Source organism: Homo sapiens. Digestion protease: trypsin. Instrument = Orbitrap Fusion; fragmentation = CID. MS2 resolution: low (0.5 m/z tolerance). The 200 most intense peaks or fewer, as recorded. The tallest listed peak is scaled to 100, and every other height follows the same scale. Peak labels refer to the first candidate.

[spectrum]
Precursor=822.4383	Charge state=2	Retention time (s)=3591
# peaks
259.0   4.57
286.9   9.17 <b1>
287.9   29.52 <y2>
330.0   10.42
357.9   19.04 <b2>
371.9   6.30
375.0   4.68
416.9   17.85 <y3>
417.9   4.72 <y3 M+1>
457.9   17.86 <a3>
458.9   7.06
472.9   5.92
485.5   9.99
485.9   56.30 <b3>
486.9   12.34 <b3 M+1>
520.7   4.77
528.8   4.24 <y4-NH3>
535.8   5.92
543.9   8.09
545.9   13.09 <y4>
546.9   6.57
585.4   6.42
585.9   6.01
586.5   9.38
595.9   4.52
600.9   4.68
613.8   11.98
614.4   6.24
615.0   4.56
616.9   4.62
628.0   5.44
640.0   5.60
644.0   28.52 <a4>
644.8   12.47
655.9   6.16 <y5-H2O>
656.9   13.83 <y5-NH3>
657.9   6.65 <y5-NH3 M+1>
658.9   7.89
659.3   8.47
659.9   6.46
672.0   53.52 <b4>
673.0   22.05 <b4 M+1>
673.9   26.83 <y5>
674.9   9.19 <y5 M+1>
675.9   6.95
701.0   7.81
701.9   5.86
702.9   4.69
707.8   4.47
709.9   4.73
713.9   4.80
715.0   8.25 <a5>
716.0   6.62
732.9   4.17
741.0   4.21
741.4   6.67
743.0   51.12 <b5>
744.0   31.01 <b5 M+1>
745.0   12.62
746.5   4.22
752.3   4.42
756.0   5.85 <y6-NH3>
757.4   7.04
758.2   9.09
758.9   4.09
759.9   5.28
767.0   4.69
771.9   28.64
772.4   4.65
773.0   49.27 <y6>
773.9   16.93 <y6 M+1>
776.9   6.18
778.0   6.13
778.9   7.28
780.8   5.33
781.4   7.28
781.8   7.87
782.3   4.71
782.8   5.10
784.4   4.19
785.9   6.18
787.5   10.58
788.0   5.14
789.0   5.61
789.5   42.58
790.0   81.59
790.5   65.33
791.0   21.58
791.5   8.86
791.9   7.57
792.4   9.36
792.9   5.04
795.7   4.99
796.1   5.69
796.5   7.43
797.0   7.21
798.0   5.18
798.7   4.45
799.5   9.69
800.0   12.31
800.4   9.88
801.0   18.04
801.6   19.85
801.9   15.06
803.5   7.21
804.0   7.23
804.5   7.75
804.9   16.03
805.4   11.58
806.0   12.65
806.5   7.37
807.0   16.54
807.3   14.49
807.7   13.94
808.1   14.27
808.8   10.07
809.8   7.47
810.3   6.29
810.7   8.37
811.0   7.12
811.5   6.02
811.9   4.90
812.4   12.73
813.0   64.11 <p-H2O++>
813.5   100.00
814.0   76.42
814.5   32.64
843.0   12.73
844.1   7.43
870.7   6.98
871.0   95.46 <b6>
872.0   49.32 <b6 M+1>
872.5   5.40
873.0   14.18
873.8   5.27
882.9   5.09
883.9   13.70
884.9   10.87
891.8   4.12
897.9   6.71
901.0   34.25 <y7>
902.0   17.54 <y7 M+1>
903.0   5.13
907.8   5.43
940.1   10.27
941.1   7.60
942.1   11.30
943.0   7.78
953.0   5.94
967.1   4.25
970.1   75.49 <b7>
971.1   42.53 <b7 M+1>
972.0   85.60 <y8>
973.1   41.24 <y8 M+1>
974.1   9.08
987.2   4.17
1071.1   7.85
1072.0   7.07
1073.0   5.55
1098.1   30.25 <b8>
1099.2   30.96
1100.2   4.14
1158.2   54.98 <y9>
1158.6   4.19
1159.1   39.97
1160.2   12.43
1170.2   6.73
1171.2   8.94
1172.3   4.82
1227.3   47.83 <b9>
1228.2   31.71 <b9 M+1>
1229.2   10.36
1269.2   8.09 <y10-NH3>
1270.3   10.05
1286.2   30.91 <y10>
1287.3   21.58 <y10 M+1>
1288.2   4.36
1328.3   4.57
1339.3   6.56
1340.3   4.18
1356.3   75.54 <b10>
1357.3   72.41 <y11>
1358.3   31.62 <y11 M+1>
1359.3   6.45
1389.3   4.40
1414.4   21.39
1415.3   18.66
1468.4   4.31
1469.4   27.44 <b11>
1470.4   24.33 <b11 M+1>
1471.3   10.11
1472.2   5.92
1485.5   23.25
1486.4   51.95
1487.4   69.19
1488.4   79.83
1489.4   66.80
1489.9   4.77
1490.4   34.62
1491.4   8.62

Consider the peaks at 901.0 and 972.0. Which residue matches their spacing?
Measured gap 71.0 versus residue mass 71.0: a match to alanine (A).

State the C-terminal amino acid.
R (arginine).

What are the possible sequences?
[+229.1629]-GAQWAQVQEELR, probability 99%

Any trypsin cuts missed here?
It has none.